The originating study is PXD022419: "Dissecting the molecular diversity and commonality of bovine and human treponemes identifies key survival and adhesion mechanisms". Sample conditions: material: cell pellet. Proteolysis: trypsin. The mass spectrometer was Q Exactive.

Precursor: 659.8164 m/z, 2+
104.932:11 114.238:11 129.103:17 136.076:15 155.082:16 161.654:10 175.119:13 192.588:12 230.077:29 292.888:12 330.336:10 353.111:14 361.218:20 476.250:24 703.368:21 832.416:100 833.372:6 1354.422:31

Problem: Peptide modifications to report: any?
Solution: No.

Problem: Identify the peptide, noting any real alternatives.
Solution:
  DNGTVENIDVSR (confidence 0.99)

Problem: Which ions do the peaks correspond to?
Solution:
175.119: y1
230.077: b2
361.218: y3
476.250: y4
703.368: y6
832.416: y7

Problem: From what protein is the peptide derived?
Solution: Uncharacterized protein (HMPREF9195_01905, A0AA87TEF7, Treponema medium), residues 104 to 115.